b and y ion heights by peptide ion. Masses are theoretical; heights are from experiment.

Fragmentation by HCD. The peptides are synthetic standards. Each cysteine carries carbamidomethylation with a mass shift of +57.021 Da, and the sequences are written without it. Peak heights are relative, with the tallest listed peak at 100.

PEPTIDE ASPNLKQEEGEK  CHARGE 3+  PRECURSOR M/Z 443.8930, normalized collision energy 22
159.076	14	b2
480.753	1	y8++
537.775	4	y9++
586.301	100	y10++
629.817	8	y11++

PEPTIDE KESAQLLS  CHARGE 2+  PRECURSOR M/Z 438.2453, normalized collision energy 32
106.050	41	y1
219.134	20	y2
258.145	4	b2
272.640	11	b5++
345.177	5	b3
416.214	14	b4
544.273	67	b5
657.357	100	b6
770.441	6	b7

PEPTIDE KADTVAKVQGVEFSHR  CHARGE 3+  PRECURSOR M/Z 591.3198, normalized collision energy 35
175.119	51	y1
200.139	46	b2
312.178	12	y2
315.166	14	b3
399.210	25	y3
407.245	7	b8++
416.214	7	b4
480.238	9	y8++
515.282	16	b5
529.773	5	y9++
546.278	49	y4
586.320	37	b6
593.820	21	y10++
629.339	23	y11++
675.321	60	y5
678.873	9	y12++
714.414	16	b7
729.397	11	y13++
774.389	18	y6
786.910	18	y14++
799.420	2	b15++
822.429	23	y15++
831.411	100	y7
959.469	68	y8
1058.538	51	y9
1186.633	14	y10
1257.670	16	y11

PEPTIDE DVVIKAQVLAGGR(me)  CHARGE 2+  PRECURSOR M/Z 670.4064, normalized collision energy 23
189.135	3	y1
215.103	18	b2
303.178	16	y3
314.171	71	b3
374.215	18	y4
427.255	39	b4
457.283	33	y9++
487.299	23	y5
513.825	55	y10++
555.350	6	b5
563.359	43	y11++
586.367	17	y6
612.893	26	y12++
626.387	24	b6
714.426	36	y7
754.446	9	b7
785.463	100	y8
853.514	11	b8
913.558	63	y9
966.598	11	b9
1026.642	22	y10
1037.635	9	b10
1094.657	2	b11
1125.710	2	y11